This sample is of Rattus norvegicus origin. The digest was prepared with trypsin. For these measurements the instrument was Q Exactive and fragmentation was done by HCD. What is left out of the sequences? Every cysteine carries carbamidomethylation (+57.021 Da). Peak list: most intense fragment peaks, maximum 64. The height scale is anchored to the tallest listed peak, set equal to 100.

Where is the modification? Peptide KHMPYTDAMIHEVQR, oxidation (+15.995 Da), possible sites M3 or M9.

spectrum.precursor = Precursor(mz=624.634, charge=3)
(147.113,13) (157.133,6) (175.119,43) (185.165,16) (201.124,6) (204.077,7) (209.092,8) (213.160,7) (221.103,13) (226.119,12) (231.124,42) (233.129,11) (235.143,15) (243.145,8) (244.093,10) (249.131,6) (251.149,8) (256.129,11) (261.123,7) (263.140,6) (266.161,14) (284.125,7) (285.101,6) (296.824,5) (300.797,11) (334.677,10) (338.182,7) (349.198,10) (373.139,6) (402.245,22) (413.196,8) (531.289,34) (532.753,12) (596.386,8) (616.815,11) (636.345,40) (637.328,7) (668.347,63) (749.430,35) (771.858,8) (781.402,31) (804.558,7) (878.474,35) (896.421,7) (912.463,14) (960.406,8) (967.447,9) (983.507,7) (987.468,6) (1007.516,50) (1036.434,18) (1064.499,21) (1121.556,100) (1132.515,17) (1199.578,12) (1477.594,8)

y7 at 912.463, b8 at 960.406 and y10 at 1199.578 can be explained by M3 but not by M9. The modified site is M3, giving KHM[+15.9949]PYTDAMIHEVQR.

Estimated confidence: 99%
Annotated peaks: 175.119: y1; 249.131: b2-NH3; 266.161: b2; 334.677: y5++; 349.198: b3-CH4SO; 402.245: y3; 413.196: b3; 531.289: y4; 668.347: y5; 896.421: b8-CH4SO; 912.463: y7; 960.406: b8; 983.507: y8; 1199.578: y10